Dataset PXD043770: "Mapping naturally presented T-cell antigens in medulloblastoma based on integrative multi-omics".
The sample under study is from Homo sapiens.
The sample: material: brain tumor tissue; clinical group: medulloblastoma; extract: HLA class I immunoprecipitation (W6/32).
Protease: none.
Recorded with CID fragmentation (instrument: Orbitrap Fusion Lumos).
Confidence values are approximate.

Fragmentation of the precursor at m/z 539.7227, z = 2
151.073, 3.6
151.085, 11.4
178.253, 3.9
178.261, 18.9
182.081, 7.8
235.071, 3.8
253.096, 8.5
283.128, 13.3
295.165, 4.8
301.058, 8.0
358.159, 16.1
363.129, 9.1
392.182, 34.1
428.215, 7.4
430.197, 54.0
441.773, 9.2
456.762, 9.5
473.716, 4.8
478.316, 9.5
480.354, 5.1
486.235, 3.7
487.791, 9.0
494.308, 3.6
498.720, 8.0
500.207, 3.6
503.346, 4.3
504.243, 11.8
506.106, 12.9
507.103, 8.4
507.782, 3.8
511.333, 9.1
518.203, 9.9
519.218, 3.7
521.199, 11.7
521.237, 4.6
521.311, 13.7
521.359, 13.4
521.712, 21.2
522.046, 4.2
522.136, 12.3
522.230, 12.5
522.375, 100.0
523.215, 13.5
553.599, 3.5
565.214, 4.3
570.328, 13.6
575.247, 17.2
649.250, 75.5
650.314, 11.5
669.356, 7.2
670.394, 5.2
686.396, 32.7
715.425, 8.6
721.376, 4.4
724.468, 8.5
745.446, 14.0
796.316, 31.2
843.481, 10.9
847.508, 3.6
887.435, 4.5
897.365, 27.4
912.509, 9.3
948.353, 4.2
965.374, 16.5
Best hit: M(+15.99)SDDALFTY [strong, 95%]
Molecular formula: C47H67N9O18S
Calculated mass: 1077.4325 Da
Source protein: Dedicator of cytokinesis protein 9 (DOCK9, Q9BZ29)
Organism: Homo sapiens
Neutral mass: 1077.431 Da
Order not fixed by the main ion series: M1-S2, D3-L6
Marked peaks: 182.081 = y1; 283.128 = y2; 430.197 = y3; 235.071 = b2; 649.250 = b6; 796.316 = b7; 897.365 = b8